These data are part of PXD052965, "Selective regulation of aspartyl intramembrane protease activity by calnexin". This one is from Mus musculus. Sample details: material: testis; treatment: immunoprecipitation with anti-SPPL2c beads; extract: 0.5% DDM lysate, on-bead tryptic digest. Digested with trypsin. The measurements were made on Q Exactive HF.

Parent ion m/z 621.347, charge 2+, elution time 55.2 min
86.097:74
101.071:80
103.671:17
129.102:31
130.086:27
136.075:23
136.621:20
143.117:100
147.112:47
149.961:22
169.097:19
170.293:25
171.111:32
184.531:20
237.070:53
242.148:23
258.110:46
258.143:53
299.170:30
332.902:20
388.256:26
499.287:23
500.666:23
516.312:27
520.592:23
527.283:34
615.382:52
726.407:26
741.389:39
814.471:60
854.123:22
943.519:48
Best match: GIQEAQVQLQK
Conf.: confident
Other candidates: none
Molecular formula: C53H92N16O18 | Calculated monoisotopic mass: 1240.6776 Da | Cleavages seen: 7 of 10 | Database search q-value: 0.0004 | Neutral mass: 1240.679 Da | Order not shown by the fragments: G1-I2, A5-Q6, L9-Q10
Marked peaks: 143.117 = a2, 101.071 = imm. Q, 86.097 = imm. L/I, 814.471 = y7, 258.143 = y2-NH3, 615.382 = y5, 943.519 = y8, 147.112 = y1, 258.110 = internal-QE, 527.283 = y9-H2O++, 171.111 = b2, 129.102 = y1-H2O, 299.170 = b3, 130.086 = y1-NH3, 516.312 = y4, 726.407 = y6-NH3, 388.256 = y3, 499.287 = y4-NH3, 242.148 = internal-IQ